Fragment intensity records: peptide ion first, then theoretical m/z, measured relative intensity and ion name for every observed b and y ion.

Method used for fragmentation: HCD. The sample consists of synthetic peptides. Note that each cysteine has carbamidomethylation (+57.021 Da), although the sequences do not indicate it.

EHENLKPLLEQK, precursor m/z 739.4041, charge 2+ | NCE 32
ion at 147.113, 18 y1; ion at 267.109, 99 b2; ion at 275.171, 32 y2; ion at 396.151, 42 b3; ion at 404.214, 14 y3; ion at 510.194, 24 b4;
ion at 517.298, 17 y4; ion at 602.322, 6 b10++; ion at 606.353, 4 y10++; ion at 623.278, 32 b5; ion at 630.382, 4 y5; ion at 674.883, 24 y11++;
ion at 727.435, 100 y6; ion at 751.373, 11 b6; ion at 855.530, 36 y7; ion at 961.510, 6 b8; ion at 968.614, 14 y8; ion at 1074.594, 8 b9;
ion at 1082.657, 22 y9; ion at 1203.637, 14 b10; ion at 1211.699, 25 y10

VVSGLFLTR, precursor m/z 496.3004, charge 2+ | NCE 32
ion at 175.119, 5 y1; ion at 199.144, 13 b2; ion at 276.167, 1 y2; ion at 286.176, 1 b3; ion at 389.251, 3 y3; ion at 536.319, 11 y4;
ion at 649.403, 3 y5; ion at 706.425, 10 y6; ion at 793.457, 100 y7; ion at 892.525, 10 y8

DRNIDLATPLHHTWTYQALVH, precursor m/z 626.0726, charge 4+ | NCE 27
ion at 156.077, 64 y1; ion at 255.145, 16 y2; ion at 307.648, 11 b5++; ion at 364.190, 9 b6++; ion at 365.698, 4 y6++; ion at 368.229, 7 y3;
ion at 386.178, 2 b3; ion at 399.709, 16 b7++; ion at 439.266, 18 y4; ion at 450.233, 24 b8++; ion at 499.262, 7 b4; ion at 509.261, 2 y8++;
ion at 534.944, 31 y13+++; ion at 557.618, 4 b14+++; ion at 567.325, 13 y5; ion at 568.627, 16 y14+++; ion at 591.301, 4 b15+++; ion at 592.306, 2 y15+++;
ion at 614.289, 62 b5; ion at 628.315, 2 y10++; ion at 630.000, 4 y16+++; ion at 688.341, 11 b17+++; ion at 692.360, 4 b12++; ion at 696.844, 13 y11++;
ion at 712.020, 7 b18+++; ion at 727.373, 47 b6; ion at 730.388, 13 y6; ion at 742.884, 4 b13++; ion at 749.715, 4 b19+++; ion at 753.386, 7 y12++;
ion at 798.410, 56 b7; ion at 801.912, 100 y13++; ion at 831.436, 13 y7; ion at 835.924, 2 b14++; ion at 852.436, 33 y14++; ion at 886.447, 4 b15++;
ion at 887.955, 13 y15++; ion at 899.458, 16 b8; ion at 944.497, 2 y16++; ion at 1017.515, 4 y8; ion at 1067.527, 2 b18++; ion at 1118.563, 4 y9;
ion at 1255.622, 4 y10

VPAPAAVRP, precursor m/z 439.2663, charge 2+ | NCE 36
ion at 116.071, 4 y1; ion at 197.128, 23 b2; ion at 268.166, 4 b3; ion at 272.172, 4 y2; ion at 305.687, 65 y6++; ion at 371.240, 4 y3;
ion at 442.277, 23 y4; ion at 513.314, 35 y5; ion at 610.367, 100 y6; ion at 681.404, 35 y7; ion at 778.457, 19 y8

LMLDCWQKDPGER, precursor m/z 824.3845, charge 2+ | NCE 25
ion at 175.119, 6 y1; ion at 245.132, 3 b2; ion at 458.236, 100 y4; ion at 573.263, 6 y5; ion at 588.267, 5 y9++; ion at 645.780, 5 y10++;
ion at 701.358, 5 y6; ion at 702.322, 10 y11++; ion at 767.842, 2 y12++; ion at 829.416, 4 y7; ion at 947.411, 1 b7; ion at 1015.496, 4 y8;
ion at 1075.506, 3 b8; ion at 1175.526, 4 y9; ion at 1190.533, 63 b9; ion at 1290.553, 2 y10

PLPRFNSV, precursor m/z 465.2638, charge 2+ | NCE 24
ion at 118.086, 2 y1; ion at 205.118, 2 y2; ion at 211.144, 30 b2; ion at 360.195, 5 y6++; ion at 406.724, 5 b7++; ion at 416.737, 1 y7++;
ion at 719.383, 100 y6; ion at 725.409, 3 b6; ion at 812.441, 3 b7; ion at 832.468, 5 y7

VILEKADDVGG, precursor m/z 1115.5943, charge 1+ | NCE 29
ion at 213.160, 52 b2; ion at 326.244, 45 b3; ion at 455.286, 54 b4; ion at 533.220, 2 y6; ion at 583.381, 26 b5; ion at 654.419, 78 b6;
ion at 661.315, 66 y7; ion at 769.445, 67 b7; ion at 790.358, 33 y8; ion at 884.472, 97 b8; ion at 903.442, 37 y9; ion at 983.541, 100 b9;
ion at 1016.526, 3 y10; ion at 1040.562, 16 b10